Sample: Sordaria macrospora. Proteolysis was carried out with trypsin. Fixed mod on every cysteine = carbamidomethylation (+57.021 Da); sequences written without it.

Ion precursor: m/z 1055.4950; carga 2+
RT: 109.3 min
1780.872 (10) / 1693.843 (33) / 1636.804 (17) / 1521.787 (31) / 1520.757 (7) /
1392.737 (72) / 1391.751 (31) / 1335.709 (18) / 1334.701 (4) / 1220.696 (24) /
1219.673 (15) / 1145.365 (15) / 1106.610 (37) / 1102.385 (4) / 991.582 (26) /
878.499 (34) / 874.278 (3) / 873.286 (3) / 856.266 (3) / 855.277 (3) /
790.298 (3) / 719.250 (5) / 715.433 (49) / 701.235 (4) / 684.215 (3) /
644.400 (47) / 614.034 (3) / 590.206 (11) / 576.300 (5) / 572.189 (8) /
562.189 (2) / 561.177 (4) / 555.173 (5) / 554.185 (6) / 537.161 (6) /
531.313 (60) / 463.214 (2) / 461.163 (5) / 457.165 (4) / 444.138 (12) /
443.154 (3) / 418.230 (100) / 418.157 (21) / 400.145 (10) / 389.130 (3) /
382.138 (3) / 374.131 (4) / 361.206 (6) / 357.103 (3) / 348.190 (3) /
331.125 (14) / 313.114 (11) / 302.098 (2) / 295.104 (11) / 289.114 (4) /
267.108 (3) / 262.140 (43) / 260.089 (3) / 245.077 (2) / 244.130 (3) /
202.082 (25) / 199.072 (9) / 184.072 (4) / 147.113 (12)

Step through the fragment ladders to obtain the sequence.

The neutral mass calculated from the precursor m/z 1055.4950 and charge 2+ is 2108.975 Da.

From the C-terminus, the y series, with water plus one proton (19.018) as its origin:
y1 147.113: +128.095 = K
y2 262.140: +115.027 = D
y3 361.206: +99.066 = V
y4 418.230: +57.024 = G
y5 531.313: +113.083 = L/I
y6 644.400: +113.087 = L/I
y7 715.433: +71.033 = A
y8 878.499: +163.066 = Y
y9 991.582: +113.083 = L/I
y10 1106.610: +115.028 = D
y12 1334.701: +228.091 = a gap that may be M + P, or N + N (this step gives no order)
How far from the last y ion to MH+? 775.28 = a gap that this step does not resolve

b-ion ladder, read starting at the N-terminus, from a single proton (1.007):
b ion 331.125: +330.118 = a gap that this step does not resolve
b ion 418.157: +87.032 = S
b ion 590.206: +172.049 = a gap that may be D + G (this step gives no order)
b ion 719.250: +129.044 = E

Given the precursor mass, the b ion at 719.250 and the y ion at 1334.701 break bonds that are 57.04 apart: G

Combined: [gap 330.118]S[gap 172.049]EG[gap 228.091]DLYALLGVDK. These steps give only the mass of each gap. I and L are not distinguished.

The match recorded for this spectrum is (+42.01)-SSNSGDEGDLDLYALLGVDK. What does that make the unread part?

Gap 330.118 -> (+42.01)-SSN (330.118)
Gap 172.049 -> GD (172.048)
Gap 228.091 -> DL (228.111)
The peptide's calculated mass is 2108.975 Da.

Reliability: 99%
Ions assigned:
418.230: y4
531.313: y5
715.433: y7
644.400: y6
262.140: y2
1106.610: y10
878.499: y8
1391.751: y13
991.582: y9
202.082: internal SN
418.157: b4
1219.673: y11
331.125: b3
147.113: y1
313.114: b3-18
590.206: b6
400.145: b4-18
199.072: b2-18
572.189: b6-18
361.206: y3
719.250: b7
457.165: b5-18
1334.701: y12
374.131: internal NSGD
289.114: internal SNS
1102.385: b11-17
701.235: b7-18
184.072: internal SN-18
244.130: y2-18
874.278: b9-17
260.089: internal SGD
348.190: internal LYA
389.130: internal SGDE
873.286: b9-18
245.077: internal DE
302.098: internal GDE